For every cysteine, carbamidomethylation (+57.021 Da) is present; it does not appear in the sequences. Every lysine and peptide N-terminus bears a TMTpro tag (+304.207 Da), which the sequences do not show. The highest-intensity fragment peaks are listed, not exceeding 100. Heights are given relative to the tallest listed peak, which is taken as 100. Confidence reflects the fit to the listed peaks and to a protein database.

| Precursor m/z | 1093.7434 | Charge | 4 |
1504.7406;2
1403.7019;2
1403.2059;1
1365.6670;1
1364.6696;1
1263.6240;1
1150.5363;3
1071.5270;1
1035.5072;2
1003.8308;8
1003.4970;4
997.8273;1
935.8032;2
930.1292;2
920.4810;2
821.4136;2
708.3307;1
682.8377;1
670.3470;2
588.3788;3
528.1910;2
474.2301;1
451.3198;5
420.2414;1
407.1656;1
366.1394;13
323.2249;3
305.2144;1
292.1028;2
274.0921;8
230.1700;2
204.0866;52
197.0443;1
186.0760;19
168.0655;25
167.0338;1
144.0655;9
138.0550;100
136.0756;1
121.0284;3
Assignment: DQCIVDDITYNVNDTFHK, glycosylated (about 1566 Da of glycan, composition uncertain), taking the precursor as the M+1 isotope peak
Conf.: 90%
Competing matches: none found
Assigned peaks:
136.08: Imm-Y
138.06: HexNAc fragment oxonium
144.07: HexNAc fragment oxonium
168.07: HexNAc-2H2O oxonium
186.08: HexNAc-H2O oxonium
204.09: HexNAc oxonium
305.21: intact tag
366.14: HexHexNAc oxonium
420.24: b1
451.32: y1
528.19: Hex2HexNAc oxonium
588.38: y2
708.33: b3
821.41: b4
920.48: b5
935.80: Y0^3
1003.50: Y1^3
1003.83: Y1^3 iso1
1035.51: b6
1150.54: b7
1263.62: b8
1364.67: b9
1365.67: b9 iso1
1403.21: Y0^2
1403.70: Y0^2 iso1
1504.74: Y1^2

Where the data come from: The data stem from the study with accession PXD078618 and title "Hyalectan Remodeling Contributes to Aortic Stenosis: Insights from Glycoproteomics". Sample from Homo sapiens. Glycoproteomic profiling of human aortic valve leaflets to study extracellular matrix and proteoglycan (hyalectan) remodeling in calcific aortic valve disease. Control valves from transplant donors were compared with noncalcified and calcified regions of diseased valves, multiplexed by TMTpro labelling with a pooled reference channel. Digested with trypsin. Instrument and fragmentation method: Orbitrap Ascend, HCD.